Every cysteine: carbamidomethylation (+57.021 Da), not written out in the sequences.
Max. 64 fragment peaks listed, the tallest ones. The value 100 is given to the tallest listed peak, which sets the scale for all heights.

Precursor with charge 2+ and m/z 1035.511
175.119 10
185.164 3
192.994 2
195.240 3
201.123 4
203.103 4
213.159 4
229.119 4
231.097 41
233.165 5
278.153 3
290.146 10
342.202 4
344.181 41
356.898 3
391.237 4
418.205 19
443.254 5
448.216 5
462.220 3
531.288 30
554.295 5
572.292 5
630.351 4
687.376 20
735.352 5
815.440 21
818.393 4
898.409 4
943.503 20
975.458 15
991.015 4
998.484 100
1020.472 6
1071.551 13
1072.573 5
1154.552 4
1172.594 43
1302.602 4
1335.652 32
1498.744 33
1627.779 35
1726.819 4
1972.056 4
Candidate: TELVEYYTQQQGVLQDR - confident, 99%
Elemental formula: C90H140N24O32; Share of listed intensity explained: 70%; Protein: Tyrosine-protein phosphatase non-receptor type 6 (PTPN6, P29350); Location: 73-89; Organism: Homo sapiens; Measured neutral mass: 2069.007 Da; Residues whose order the peaks leave open: T1-E2
Fragment matches:
ion	m/z
y1	175.119
y2	290.146
y3	418.205
y4	531.288
y5	630.351
y6	687.376
y7	815.440
y8	943.503
y9	1071.551
y10	1172.594
y11	1335.652
y12	1498.744
y13	1627.779
y14	1726.819
b2	231.097
b3	344.181
b4	443.254
b5	572.292
b6	735.352
b7	898.409
a2	203.103
internal-LV-28	185.164
internal-VE-28	201.123
internal-LV	213.159
internal-VE	229.119
internal-ELV	342.202

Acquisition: Source species: Homo sapiens. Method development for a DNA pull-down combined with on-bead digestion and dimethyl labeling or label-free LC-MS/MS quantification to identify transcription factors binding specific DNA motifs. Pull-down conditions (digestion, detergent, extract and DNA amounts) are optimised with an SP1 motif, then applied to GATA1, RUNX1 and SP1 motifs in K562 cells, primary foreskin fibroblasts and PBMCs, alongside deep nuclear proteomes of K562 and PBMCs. Recorded for this sample: material: peripheral blood mononuclear cell nuclear extract; treatment: none (nuclear proteome); extract: nuclear extract, FASP digest; method: label-free, SAX fractionation; fraction: SAX pH 4. Peptide fragmentation: HCD.